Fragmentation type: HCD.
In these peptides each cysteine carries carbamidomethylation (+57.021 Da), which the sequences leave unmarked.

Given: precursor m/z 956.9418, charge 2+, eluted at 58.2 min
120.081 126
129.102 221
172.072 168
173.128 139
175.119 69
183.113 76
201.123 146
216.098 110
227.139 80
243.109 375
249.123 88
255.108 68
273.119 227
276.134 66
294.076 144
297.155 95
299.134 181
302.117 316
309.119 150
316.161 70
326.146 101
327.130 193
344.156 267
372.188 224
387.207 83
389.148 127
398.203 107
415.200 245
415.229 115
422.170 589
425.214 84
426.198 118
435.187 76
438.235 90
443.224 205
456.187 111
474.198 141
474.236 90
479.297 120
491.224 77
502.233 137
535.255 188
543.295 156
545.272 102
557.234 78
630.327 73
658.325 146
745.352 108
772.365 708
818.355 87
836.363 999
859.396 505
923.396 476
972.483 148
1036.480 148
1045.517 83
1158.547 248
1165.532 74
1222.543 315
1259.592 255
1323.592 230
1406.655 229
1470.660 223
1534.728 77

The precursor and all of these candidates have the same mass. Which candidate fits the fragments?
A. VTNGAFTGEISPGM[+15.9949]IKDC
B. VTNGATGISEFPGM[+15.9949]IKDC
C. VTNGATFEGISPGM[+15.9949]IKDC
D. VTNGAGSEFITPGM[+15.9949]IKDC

A, peptide VTNGAFTGEISPGM[+15.9949]IKDC.

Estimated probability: 99%
Fragment annotation: 120.081 (imm. F), 172.072 (int NG), 173.128 (a2), 183.113 (b2-H2O), 201.123 (b2), 216.098 (int TN), 243.109 (int NGA), 249.123 (int FT), 255.108 (int TNG-H2O), 273.119 (int TNG), 276.134 (int GAF), 294.076 (y2), 297.155 (b3-H2O), 302.117 (int PGM[+15.9949]), 344.156 (int TNGA), 372.188 (b4), 389.148 (int SPGM[+15.9949]), 415.200 (int PGM[+15.9949]I), 415.229 (a5), 422.170 (y3), 425.214 (b5-H2O), 426.198 (b5-NH3), 435.187 (int FTGE), 443.224 (b5), 535.255 (y4), 543.295 (int PGM[+15.9949]IK), 658.325 (int PGM[+15.9949]IKD), 772.365 (y7-CH4SO), 818.355 (y7-H2O), 836.363 (y7), 859.396 (b9-H2O), 923.396 (y8), 972.483 (b10-H2O), 1036.480 (y9), 1158.547 (y11-CH4SO), 1165.532 (y10), 1222.543 (y11), 1259.592 (y12-CH4SO), 1323.592 (y12), 1406.655 (y13-CH4SO), 1470.660 (y13), 1534.728 (y15-CH4SO)